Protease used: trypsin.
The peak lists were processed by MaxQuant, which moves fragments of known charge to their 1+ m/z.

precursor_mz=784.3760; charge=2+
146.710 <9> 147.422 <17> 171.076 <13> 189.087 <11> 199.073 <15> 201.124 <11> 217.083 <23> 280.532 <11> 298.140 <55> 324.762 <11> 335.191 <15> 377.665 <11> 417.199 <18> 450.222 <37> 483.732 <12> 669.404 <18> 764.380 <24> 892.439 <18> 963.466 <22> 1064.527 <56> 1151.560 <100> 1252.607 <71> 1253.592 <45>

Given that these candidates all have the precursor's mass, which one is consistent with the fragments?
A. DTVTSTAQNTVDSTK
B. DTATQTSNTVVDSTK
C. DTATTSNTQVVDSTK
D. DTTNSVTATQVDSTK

DTVTSTAQNTVDSTK, listed as A.

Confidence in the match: high, 99%
Fragment ions: 335.191 (y(3) +STK); 450.222 (y(4) +D); 764.380 (y(7) +NTV); 892.439 (y(8) +Q); 963.466 (y(9) +A); 1064.527 (y(10) +T); 1151.560 (y(11) +S); 1252.607 (y(12) +T); 217.083 (b(2) +DT); 417.199 (b(4) +VT); 199.073 (b(2)-H2O); 298.140 (b(3)-H2O); 189.087 (a(2)); 201.124 (int(TV))